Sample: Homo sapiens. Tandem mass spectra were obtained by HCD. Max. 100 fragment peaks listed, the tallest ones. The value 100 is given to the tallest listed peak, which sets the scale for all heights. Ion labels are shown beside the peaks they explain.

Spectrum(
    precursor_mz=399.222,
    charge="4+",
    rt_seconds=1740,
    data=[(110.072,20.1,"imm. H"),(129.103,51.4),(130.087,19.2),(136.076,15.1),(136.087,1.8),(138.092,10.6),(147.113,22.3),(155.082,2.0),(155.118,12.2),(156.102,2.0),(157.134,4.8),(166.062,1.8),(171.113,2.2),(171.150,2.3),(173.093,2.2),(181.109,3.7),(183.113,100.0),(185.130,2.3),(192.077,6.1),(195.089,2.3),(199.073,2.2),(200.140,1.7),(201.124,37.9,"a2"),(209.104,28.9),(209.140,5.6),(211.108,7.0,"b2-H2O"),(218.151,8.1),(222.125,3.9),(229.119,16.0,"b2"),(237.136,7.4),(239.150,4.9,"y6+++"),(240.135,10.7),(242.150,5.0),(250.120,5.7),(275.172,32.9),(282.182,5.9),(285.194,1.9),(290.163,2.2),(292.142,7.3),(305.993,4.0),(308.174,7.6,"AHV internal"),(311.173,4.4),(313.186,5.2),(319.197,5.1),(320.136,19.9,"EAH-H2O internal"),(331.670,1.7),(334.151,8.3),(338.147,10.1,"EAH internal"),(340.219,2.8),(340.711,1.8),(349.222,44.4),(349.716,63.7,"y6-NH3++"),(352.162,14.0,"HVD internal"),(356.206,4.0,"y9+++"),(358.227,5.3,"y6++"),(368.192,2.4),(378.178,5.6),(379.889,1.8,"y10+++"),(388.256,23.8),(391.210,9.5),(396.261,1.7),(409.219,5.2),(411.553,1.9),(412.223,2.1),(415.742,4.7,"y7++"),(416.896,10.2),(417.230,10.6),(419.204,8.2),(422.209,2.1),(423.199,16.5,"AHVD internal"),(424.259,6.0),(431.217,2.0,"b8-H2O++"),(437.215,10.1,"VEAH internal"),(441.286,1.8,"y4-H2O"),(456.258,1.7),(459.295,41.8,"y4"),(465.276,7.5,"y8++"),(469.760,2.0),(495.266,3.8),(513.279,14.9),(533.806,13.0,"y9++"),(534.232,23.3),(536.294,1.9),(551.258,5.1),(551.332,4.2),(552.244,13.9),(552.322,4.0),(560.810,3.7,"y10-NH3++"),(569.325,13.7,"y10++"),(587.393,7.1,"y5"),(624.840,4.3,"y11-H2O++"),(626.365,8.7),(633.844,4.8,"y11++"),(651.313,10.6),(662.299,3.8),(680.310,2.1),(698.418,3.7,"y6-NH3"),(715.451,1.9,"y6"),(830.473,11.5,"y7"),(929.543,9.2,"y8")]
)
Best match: EVVEAHVDQKNKVV (0.99)
PTMs: none; Formula: C69H116N20O23; Monoisotopic mass: 1592.8522 Da; Cleavages seen: 9 of 13; Species: Homo sapiens; Order not shown by the fragments: E1-V2, N11-V14